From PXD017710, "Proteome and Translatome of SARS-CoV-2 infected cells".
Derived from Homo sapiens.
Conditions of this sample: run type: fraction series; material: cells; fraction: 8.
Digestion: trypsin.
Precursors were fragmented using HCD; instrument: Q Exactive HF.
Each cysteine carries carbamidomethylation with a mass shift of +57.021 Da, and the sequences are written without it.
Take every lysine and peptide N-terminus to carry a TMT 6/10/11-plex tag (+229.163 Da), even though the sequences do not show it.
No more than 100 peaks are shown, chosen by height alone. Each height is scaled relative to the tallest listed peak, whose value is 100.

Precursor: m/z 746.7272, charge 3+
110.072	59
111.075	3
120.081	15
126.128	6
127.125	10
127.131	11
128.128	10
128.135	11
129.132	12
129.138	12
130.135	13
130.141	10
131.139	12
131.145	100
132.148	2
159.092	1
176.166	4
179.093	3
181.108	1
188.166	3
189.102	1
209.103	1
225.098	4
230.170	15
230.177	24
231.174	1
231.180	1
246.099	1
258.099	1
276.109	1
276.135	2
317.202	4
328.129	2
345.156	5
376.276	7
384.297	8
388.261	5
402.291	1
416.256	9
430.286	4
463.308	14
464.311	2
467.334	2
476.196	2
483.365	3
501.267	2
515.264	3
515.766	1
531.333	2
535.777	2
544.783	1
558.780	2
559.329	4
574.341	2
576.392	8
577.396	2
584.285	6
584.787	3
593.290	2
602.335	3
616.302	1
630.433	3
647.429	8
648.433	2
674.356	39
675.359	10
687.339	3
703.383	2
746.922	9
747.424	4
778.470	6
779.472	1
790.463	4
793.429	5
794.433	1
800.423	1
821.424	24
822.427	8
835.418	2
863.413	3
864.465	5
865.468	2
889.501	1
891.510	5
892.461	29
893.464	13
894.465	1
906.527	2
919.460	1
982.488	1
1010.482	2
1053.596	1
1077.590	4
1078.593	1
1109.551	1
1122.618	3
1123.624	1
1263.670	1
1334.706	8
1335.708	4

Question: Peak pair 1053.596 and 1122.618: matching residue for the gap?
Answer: A difference of 69.022 is observed; it matches serine (S) with dehydration, residue mass 69.021.

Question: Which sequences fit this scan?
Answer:
- SIEDFAHSS(-h2o)FQMALSK: fairly high

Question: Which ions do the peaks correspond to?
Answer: 131.145 (tag reporter), 110.072 (H immonium), 674.356 (b4), 892.461 (b6), 821.424 (b5), 120.081 (F immonium), 230.170 (tag ion), 463.308 (y2), 130.135 (tag reporter), 893.464 (b6 13C), 131.139 (tag reporter), 129.138 (tag reporter), 129.132 (tag reporter), 128.135 (tag reporter), 127.131 (tag reporter), 675.359 (b4 13C), 127.125 (tag reporter), 128.128 (tag reporter), 130.141 (tag reporter), 647.429 (y4), 822.427 (b5 13C), 576.392 (y3), 376.276 (y1), 778.470 (y5), 126.128 (tag reporter), 584.285 (b9-H2O²⁺), 864.465 (a6), 345.156 (internal-S(-h2o)FQ), 793.429 (a5), 225.098 (internal-HS), 559.329 (b3), 317.202 (b1), 430.286 (b2), 1122.618 (y8), 515.264 (b7²⁺), 111.075 (H immonium 13C), 584.787 (b9-H2O²⁺ 13C), 558.780 (b8²⁺), 865.468 (a6 13C), 593.290 (b9²⁺), 476.196 (internal-S(-h2o)FQM), 648.433 (y4 13C), 464.311 (y2 13C), 132.148 (tag reporter 13C), 577.396 (y3 13C), 906.527 (y6), 531.333 (a3), 276.135 (internal-FQ), 231.174 (tag ion 13C), 779.472 (y5 13C), 515.766 (b7²⁺ 13C), 1123.624 (y8 13C), 889.501 (y6-NH3), 402.291 (a2), 894.465 (b6 13C2), 209.103 (internal-AH), 181.108 (internal-AH-CO), 794.433 (a5 13C), 1053.596 (y7)

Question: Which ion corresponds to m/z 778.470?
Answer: m/z 778.470 is assigned as y5, that is, the last 5 residues (MALSK), charge 1+.

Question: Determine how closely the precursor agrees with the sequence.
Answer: Expected m/z 746.7258; deviation +1.8 ppm.

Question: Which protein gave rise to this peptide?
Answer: Isocitrate dehydrogenase [NADP] cytoplasmic (IDH1, O75874), residues 188 to 203.

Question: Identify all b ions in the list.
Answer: b1, b2, b3, b4, b5, b6, b7, b8 and b9.